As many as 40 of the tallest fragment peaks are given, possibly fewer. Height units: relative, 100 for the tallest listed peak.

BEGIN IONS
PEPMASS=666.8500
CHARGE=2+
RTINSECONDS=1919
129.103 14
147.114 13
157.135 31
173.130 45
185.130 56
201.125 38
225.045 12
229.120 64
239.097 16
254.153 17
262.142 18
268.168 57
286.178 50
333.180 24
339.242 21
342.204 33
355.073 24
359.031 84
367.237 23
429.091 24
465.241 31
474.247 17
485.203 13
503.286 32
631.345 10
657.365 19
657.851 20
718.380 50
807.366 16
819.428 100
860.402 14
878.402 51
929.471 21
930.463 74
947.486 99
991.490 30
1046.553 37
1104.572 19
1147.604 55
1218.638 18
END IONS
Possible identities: {"IATVQTSQGLADK as its M+1 isotope": "90%"}
Monoisotopic mass: 1330.7092 Da; Explained intensity: 69%; Taxon: Homo sapiens; Order not fixed by the main ion series: G9-L10
Identified fragments: 129.103 is y1-H2O, 147.114 is y1, 157.135 is a2, 173.130 is TV-CO internal, 185.130 is b2, 201.125 is TV internal, 262.142 is y2, 268.168 is b3-H2O, 286.178 is b3, 333.180 is y3, 367.237 is b4-H2O, 465.241 is y9-H2O^2+, 474.247 is y9^2+, 503.286 is y5, 631.345 is y6, 657.365 is precursor-H2O^2+, 657.851 is precursor-NH3^2+, 718.380 is y7, 819.428 is y8, 929.471 is y9-H2O, 930.463 is y9-NH3, 947.486 is y9, 1046.553 is y10, 1147.604 is y11, 1218.638 is y12

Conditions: In terms of species, the sample is from Homo sapiens. Fragmentation method: HCD.